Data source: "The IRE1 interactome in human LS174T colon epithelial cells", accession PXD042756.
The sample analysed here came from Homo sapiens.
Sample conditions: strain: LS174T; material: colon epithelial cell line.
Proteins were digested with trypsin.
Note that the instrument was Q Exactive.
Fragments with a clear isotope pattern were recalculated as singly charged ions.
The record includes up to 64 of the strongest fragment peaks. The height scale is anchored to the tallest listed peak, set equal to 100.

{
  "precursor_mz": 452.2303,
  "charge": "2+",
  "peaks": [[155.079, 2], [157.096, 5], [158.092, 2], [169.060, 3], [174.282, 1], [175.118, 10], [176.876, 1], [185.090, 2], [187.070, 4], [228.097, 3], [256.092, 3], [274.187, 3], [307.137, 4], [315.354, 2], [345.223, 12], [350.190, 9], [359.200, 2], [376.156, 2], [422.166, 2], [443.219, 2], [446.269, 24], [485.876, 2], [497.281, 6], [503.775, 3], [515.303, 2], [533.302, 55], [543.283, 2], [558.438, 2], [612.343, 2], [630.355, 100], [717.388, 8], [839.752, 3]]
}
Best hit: EGSPSTAVR
Estimated probability: 99%
Error: +0.3 ppm
Matched intensity: 86%
Backbone bonds with an ion: 7 of 8
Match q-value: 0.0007
Protein's organism: Homo sapiens
Observed mass: 902.446 Da
Labelled peaks:
175.12  y1 +R
274.19  y2 +V
345.22  y3 +A
446.27  y4 +T
533.30  y5 +S
630.36  y6 +P
717.39  y7 +S
359.20  y7++
187.07  b2 +EG
158.09  y1-NH3
612.34  y6-H2O
350.19  y7-H2O++
169.06  b2-H2O
256.09  b3-H2O
443.22  p-H2O++
157.10  int. SP-CO
185.09  int. SP